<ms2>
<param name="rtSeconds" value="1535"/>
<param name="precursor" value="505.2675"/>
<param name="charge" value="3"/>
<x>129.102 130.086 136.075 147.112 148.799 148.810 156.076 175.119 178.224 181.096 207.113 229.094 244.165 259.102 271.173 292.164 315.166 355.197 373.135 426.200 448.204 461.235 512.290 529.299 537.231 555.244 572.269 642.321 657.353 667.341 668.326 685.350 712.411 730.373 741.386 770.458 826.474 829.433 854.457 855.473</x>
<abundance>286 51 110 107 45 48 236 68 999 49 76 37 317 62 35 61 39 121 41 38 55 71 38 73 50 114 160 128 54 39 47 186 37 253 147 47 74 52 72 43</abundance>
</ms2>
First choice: KADEQIVSNGVEPK
P(correct): 99%
Modified residues: none
Elemental formula: C64H108N18O24
Mass error: +1.5 ppm
Bonds covered: 7 of 13
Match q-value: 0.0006
Precursor neutral mass: 1512.781 Da
Order not shown by the fragments: K1-D3, E4-Q5, S8-N9, G10-E12
Assigned peaks: 147.112 = y1+ | 244.165 = y2+ | 529.299 = y5+ | 730.373 = y7+ | 829.433 = y8+ | 315.166 = b3+ | 572.269 = b5+ | 685.350 = b6+ | 129.102 = y1-H2O+ | 130.086 = y1-NH3+ | 355.197 = y3-H2O+ | 426.200 = b4-H2O+ | 555.244 = b5-NH3+ | 667.341 = b6-H2O+ | 668.326 = b6-NH3+ | 657.353 = a6+ | 259.102 = int SNG | 373.135 = int DEQ

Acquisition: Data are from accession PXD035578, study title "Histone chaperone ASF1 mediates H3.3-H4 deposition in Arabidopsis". The sample was taken from Arabidopsis thaliana. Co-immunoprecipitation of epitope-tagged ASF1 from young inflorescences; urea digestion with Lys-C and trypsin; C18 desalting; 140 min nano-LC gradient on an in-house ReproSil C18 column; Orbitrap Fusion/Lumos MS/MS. Recorded for this sample: strain: Col-0; method: IP-MS, 140 min gradient, Orbitrap. The peptides result from digestion with trypsin. Spectra were acquired by HCD fragmentation.